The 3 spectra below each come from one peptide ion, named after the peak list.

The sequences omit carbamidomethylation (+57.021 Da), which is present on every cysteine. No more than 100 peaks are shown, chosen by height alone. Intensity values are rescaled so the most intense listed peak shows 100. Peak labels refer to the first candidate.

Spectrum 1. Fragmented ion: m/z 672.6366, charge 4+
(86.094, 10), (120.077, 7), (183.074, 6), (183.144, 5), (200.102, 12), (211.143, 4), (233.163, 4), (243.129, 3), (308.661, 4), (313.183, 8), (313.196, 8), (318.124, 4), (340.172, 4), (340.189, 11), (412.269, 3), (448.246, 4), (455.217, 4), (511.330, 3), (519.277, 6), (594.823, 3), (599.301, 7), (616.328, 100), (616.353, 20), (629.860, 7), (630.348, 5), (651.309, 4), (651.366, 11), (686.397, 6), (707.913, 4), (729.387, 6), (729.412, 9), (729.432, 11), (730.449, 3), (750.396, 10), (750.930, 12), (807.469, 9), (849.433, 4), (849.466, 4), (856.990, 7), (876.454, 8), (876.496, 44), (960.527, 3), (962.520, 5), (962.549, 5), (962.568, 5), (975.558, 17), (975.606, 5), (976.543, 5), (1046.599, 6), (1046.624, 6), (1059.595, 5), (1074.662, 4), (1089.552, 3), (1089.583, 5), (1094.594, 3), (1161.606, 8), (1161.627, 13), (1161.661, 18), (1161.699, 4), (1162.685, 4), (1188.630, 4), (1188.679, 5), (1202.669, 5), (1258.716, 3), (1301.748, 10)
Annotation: 519.277 -> y4; 616.328 -> y5; 308.661 -> y5++; 729.412 -> y6; 876.496 -> y7; 975.558 -> y8; 200.102 -> b2; 313.183 -> b3; 511.330 -> b5; 1046.599 -> b10; 1161.627 -> b11; 686.397 -> b13++; 807.469 -> b15++; 856.990 -> b16++; 318.124 -> y2-NH3; 599.301 -> y5-NH3; 183.074 -> b2-NH3; 340.189 -> int(PIE); 455.217 -> int(DPIE); 86.094 -> immonium L/I
Top hit: AQLVVIAHDVDPIELVVFLPALCR
Match probability: 90%
Theoretical neutral mass: 2686.4880 Da; Precursor error: +10.9 ppm; Source protein: Large ribosomal subunit protein eL8 (RPL7A, P62424); Precursor neutral mass: 2686.517 Da; Order not shown by the fragments: A1-Q2, I6-V10, P12-I13, E14-L15, A21-R24

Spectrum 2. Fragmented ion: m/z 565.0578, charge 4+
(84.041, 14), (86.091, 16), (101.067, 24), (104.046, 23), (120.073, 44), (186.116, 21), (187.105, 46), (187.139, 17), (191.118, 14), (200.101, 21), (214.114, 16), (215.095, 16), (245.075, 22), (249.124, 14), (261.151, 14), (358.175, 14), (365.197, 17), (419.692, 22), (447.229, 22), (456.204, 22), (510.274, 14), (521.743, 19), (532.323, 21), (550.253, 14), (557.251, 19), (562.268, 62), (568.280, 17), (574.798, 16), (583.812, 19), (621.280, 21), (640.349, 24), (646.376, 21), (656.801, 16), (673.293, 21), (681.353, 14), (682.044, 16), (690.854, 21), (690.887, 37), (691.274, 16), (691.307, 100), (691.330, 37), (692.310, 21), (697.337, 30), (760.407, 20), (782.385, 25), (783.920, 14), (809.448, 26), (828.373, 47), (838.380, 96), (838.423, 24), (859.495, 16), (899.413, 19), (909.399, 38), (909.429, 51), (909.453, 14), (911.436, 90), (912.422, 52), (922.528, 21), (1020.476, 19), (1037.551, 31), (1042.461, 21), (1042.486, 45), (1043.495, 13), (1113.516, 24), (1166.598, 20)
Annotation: 646.376 -> y6; 809.448 -> y7; 922.528 -> y8; 1037.551 -> y9; 1166.598 -> y10; 583.812 -> y10++; 640.349 -> y11++; 783.920 -> y14++; 682.044 -> y18+++; 214.114 -> b2; 510.274 -> y9-H2O++; 574.798 -> y10-H2O++; 760.407 -> b7-H2O; 859.495 -> b8-H2O
Top hit: NVVHQLSVTLEDLYNGVTKK
Match probability: 85%
Could also be: NVVHQLSVTLEDLYNGATRK, probability 5%
Theoretical neutral mass: 2256.2114 Da; Precursor error: -4.1 ppm; Source protein: DnaJ homolog subfamily A member 4 (DNAJA4, Q8WW22); Precursor neutral mass: 2256.202 Da; Order not shown by the fragments: N1-V2, V3-L6, S7-T9, N15-K20

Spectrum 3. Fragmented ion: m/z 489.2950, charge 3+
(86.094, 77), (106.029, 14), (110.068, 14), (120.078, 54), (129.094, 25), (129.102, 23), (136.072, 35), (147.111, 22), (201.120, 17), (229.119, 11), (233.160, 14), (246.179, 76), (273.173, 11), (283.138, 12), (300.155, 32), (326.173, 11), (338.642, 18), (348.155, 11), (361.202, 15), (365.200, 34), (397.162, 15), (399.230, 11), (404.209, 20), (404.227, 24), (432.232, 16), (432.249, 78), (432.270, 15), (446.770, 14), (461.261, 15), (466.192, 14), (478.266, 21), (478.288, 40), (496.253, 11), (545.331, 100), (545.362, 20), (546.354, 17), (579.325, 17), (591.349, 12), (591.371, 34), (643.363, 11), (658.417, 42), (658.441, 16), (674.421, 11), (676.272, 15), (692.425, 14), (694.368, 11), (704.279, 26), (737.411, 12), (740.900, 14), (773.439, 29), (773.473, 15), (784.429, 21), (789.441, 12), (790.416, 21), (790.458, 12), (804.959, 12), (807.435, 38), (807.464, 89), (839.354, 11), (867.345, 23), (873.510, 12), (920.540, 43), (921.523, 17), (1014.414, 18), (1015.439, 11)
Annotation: 147.111 -> y1; 246.179 -> y2; 361.202 -> y3; 432.249 -> y4; 545.331 -> y5; 273.173 -> y5++; 658.417 -> y6; 773.439 -> y7; 365.200 -> b3; 478.288 -> b4; 591.371 -> b5; 692.425 -> b6; 807.435 -> b7; 404.227 -> b7++; 920.540 -> b8; 129.102 -> y1-H2O; 461.261 -> b4-NH3; 789.441 -> b7-H2O; 790.416 -> b7-NH3; 300.155 -> int(LAD); 86.094 -> immonium L/I
Top hit: LNHLLTDILADVK selected as M+1
Match probability: 90%
Theoretical neutral mass: 1463.8348 Da; Precursor neutral mass: 1464.863 Da (M+1 peak); Order not shown by the fragments: L1-H3

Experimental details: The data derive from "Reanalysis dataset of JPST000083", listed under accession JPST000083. The sample was obtained from Homo sapiens. iPSC protein digest analysed without prefractionation on a two-meter monolithic silica C18 capillary column coupled to a TripleTOF 5600; data searched with ProteinPilot, X!Tandem and Comet against UniProt/Swiss-Prot human. The digestion used trypsin. Data were collected on TripleTOF 5600.